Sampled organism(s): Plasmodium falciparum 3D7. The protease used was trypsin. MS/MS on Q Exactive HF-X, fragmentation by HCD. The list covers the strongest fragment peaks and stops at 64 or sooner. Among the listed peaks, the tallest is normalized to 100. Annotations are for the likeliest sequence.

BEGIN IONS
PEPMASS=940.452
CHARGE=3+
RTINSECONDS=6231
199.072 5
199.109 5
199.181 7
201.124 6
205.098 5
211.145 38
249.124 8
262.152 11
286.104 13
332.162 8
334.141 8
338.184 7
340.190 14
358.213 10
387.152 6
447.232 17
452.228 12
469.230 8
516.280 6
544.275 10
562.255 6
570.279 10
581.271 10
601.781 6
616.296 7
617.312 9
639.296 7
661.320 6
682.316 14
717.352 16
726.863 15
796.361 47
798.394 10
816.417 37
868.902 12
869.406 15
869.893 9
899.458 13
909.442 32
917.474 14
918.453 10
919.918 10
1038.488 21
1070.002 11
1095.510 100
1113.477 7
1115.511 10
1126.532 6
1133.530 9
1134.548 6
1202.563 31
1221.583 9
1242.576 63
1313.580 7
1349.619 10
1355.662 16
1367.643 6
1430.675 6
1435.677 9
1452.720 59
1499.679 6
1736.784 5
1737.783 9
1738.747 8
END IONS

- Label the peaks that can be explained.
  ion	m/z
y_2	338.184
y_3	452.228
y_4	581.271
y_5	682.316
y_6	796.361
y_7	909.442
y_8	1038.488
y_9	1095.510
y_10	1242.576
y_11	1355.662
y_12	1452.720
y_12^2+	726.863
b_2	199.109
b_5	570.279
b_6	717.352
b_7	816.417
b_8	917.474
b_12	1367.643
b_8-H2O	899.458
b_11-H2O	1202.563
int VT	201.124
int FG	205.098
int PL	211.145
int SFP	332.162
int FGE	334.141
int PLE	340.190
int FPL	358.213
int PLEE	469.230
int PLFGE	544.275

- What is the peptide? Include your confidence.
  TPLEEFVTSESFPLFGEINTENYR 99%

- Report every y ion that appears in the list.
  y2, y3, y4, y5, y6, y7, y8, y9, y10, y11 and y12.

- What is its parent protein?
  Protein disulfide-isomerase (PF3D7_0827900, C0H4Y6), residues 216 to 239.

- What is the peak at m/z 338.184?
  mz=338.184; ion=y_2; description=the last 2 residues (YR), charge 1+